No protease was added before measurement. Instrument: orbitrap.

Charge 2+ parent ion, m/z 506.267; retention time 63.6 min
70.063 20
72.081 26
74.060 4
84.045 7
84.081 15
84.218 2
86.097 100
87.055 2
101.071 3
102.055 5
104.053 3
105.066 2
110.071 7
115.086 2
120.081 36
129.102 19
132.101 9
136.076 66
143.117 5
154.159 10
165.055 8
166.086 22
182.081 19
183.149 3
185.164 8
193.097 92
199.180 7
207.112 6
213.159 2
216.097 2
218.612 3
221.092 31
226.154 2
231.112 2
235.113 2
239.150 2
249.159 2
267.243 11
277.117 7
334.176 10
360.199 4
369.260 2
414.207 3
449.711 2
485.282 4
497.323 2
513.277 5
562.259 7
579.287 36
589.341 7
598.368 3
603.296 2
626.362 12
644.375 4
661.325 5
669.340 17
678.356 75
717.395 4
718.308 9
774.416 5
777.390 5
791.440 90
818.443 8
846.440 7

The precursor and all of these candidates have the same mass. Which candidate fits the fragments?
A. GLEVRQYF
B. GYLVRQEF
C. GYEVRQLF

B, that is, GYLVRQEF. Series b and y, matched ions: 2 for A, 8 for B and 4 for C.

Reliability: 99%
Fragment ions: 72.081 is Imm-V, 84.045 is Imm-E-H2O, 86.097 is Imm-L/I, 101.071 is Imm-Q, 102.055 is Imm-E, 120.081 is Imm-F, 136.076 is Imm-Y, 166.086 is y1, 185.164 is internal-LV-CO, 193.097 is a2, 213.159 is internal-LV, 221.092 is b2, 277.117 is y2-H2O, 334.176 is b3, 369.260 is internal-LVR, 414.207 is internal-RQE, 497.323 is internal-LVRQ, 513.277 is internal-VRQE, 562.259 is y4-NH3, 579.287 is y4, 589.341 is b5, 661.325 is y5-NH3, 678.356 is y5, 774.416 is y6-NH3, 791.440 is y6, 846.440 is b7